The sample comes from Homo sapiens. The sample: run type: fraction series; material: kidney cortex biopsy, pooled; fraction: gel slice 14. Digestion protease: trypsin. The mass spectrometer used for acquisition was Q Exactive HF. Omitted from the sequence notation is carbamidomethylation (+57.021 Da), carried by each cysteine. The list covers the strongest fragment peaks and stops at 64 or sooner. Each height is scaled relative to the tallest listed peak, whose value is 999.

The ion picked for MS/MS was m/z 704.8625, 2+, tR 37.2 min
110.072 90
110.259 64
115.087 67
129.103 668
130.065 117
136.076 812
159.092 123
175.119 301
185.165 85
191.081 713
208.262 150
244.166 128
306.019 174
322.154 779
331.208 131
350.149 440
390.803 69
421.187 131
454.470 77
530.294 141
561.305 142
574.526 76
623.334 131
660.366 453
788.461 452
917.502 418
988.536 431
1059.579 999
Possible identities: {"YWAAEKVTEGVR": "99%"}
Modified residues: none | Molecular formula: C64H97N17O19 | Matched intensity: 70% | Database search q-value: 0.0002 | Protein's organism: Homo sapiens | Precursor neutral mass: 1407.710 Da | Order not fixed by the main ion series: T8-E9, G10-V11
Fragment assignments:
110.072 90 unassigned
110.259 64 unassigned
115.087 67 unassigned
129.103 668 unassigned
130.065 117 unassigned
136.076 812 imm Y
159.092 123 imm W
175.119 301 y1
185.165 85 unassigned
191.081 713 unassigned
208.262 150 unassigned
244.166 128 unassigned
306.019 174 unassigned
322.154 779 a2
331.208 131 y3
350.149 440 b2
390.803 69 unassigned
421.187 131 b3
454.470 77 unassigned
530.294 141 y10++
561.305 142 y5
574.526 76 unassigned
623.334 131 y11++
660.366 453 y6
788.461 452 y7
917.502 418 y8
988.536 431 y9
1059.579 999 y10